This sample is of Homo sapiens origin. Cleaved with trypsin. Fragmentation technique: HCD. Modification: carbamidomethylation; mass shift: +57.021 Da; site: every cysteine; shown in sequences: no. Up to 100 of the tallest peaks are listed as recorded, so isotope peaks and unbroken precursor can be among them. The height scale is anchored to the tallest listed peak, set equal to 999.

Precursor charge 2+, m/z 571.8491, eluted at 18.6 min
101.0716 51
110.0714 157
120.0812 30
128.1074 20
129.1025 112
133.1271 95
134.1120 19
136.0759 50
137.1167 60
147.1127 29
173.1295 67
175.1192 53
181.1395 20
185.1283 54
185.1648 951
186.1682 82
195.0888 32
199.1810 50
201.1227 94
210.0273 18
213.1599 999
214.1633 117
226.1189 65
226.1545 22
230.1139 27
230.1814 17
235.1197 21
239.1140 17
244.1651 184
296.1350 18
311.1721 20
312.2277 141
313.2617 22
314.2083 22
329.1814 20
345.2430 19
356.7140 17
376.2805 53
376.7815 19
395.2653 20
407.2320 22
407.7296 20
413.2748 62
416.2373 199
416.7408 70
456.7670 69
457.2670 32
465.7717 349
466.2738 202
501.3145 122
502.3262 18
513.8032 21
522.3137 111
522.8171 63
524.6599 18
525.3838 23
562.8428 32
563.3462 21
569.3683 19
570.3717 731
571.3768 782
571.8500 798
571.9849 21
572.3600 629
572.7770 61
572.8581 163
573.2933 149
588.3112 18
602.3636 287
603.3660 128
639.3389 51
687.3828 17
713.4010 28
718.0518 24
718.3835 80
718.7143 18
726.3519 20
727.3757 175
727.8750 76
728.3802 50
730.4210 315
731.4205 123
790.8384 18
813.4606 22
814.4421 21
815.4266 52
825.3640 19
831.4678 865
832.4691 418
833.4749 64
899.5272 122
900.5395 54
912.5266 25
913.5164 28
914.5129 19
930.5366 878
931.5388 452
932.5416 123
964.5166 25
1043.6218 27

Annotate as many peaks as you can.
b2 213.1599
a2 185.1648
y8 930.5366
y7 831.4678
precursor²⁺ 571.8500
y8 M+1 931.5388
y7 M+1 832.4691
y8²⁺ 465.7717
y6 730.4210
y5 602.3636
y8²⁺ M+1 466.2738
y7²⁺ 416.2373
y2 244.1651
b3 312.2277
y5 M+1 603.3660
y8 M+2 932.5416
y6 M+1 731.4205
b8 899.5272
y4 501.3145
b2 M+1 214.1633
y1-H2O 129.1025
y9²⁺ 522.3137
int VT 201.1227
a2 M+1 186.1682
y7²⁺ M+1 416.7408
y8-H2O²⁺ 456.7670
int VT-CO 173.1295
y7 M+2 833.4749
y9²⁺ M+1 522.8171
b4 413.2748
imm Q 101.0716
precursor-H2O²⁺ 562.8428
y8-H2O²⁺ M+1 457.2670
y1 147.1127
y8-NH3 913.5164
int TQ 230.1139
y9 1043.6218
y8-H2O 912.5266
int IVT 314.2083
y7-H2O²⁺ 407.2320
y2-H2O 226.1545
y7-H2O 813.4606
y9-NH3²⁺ 513.8032
precursor-H2O²⁺ M+1 563.3462
y7-NH3 814.4421
y7-H2O²⁺ M+1 407.7296
b4-H2O 395.2653
int VTQ-H2O 311.1721
int VTQ 329.1814
y8-NH3 M+1 914.5129

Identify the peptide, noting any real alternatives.
VIVTQTTRPK
Match confidence: 0.99
Other contenders: nothing close

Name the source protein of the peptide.
Probable ATP-dependent RNA helicase DDX60-like (DDX60L, Q5H9U9), residues 538 to 547.

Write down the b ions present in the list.
b2, b3, b4 and b8.

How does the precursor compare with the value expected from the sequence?
The calculated value is m/z 571.8482, and the resulting error is +1.5 ppm.